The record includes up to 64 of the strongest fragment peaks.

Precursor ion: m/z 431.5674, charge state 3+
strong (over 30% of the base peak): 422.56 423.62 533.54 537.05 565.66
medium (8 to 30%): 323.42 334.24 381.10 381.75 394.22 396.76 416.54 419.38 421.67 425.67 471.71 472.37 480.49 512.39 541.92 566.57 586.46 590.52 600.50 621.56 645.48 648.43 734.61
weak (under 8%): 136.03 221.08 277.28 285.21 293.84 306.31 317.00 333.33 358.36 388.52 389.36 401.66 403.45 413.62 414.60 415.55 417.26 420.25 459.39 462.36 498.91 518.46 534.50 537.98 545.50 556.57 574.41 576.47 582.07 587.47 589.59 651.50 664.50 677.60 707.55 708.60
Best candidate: YGIQADADAIKK
P(correct): 99%
Modifications: none; Calculated monoisotopic mass: 1291.6772 Da; Explained intensity: 46%; Bond coverage: 9 of 11; Species: Selaginella moellendorffii; Precursor neutral mass: 1291.680 Da; Residues whose order the peaks leave open: I10-K12
Annotated peaks: 388.52 = y3+ +IKK; 459.39 = y4+ +A; 574.41 = y5+ +D; 645.48 = y6+ +A; 323.42 = y6++; 381.10 = y7++ +D; 416.54 = y8++ +A; 480.49 = y9++ +Q; 537.05 = y10++ +I; 565.66 = y11++ +G; 221.08 = b2+ +YG; 334.24 = b3+ +I; 462.36 = b4+ +Q; 533.54 = b5+ +A; 648.43 = b6+ +D; 306.31 = a3+; 425.67 = p-H2O+++; 534.50 = b5+ M+1

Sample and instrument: Taxon: Selaginella moellendorffii. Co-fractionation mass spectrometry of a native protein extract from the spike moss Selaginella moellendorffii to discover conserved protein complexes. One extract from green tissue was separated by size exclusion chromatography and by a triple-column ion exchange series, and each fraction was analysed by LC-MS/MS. Experimental condition: run type: fraction series; material: green tissue; extract: native protein extract, size exclusion chromatography; fraction: SEC fraction 26. The proteins had been digested by trypsin. The peptides were measured on Orbitrap Fusion Lumos. MS2 resolution: low (0.5 m/z tolerance).